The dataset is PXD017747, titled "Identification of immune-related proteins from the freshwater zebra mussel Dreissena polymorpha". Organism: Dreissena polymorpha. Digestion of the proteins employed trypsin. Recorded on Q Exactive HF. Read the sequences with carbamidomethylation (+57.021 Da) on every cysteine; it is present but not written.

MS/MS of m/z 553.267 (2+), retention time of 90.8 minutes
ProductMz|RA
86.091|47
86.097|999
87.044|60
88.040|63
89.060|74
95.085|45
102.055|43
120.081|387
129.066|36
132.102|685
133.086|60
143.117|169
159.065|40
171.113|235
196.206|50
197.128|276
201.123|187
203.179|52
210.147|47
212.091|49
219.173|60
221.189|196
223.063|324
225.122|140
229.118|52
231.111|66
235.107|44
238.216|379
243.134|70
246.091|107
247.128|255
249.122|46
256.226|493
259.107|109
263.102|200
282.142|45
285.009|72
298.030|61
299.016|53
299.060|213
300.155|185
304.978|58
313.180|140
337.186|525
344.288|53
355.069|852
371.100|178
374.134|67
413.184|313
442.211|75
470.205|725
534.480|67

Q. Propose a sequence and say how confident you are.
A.
- (pyro)-QIGMGLEFDL (secure)

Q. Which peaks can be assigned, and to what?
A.
* 132.102 = y1 +L
* 247.128 = y2 +D
* 225.122 = b2 +(pyro)-QI
* 282.142 = b3 +G
* 413.184 = b4 +M
* 470.205 = b5 +G
* 229.118 = y2-18
* 197.128 = a2
* 442.211 = a5
* 246.091 = int(GMG)
* 300.155 = int(GLE)
* 86.097 = imm(L/I)
* 88.040 = imm(D)
* 102.055 = imm(E)
* 120.081 = imm(F)

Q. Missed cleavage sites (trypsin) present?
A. The peptide contains none.

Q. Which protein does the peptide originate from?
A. Voltage-dependent anion-selective channel protein 2 (DPMN_181893, A0A9D4DEK2), residues 271 to 280.

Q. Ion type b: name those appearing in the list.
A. b2, b3, b4 and b5.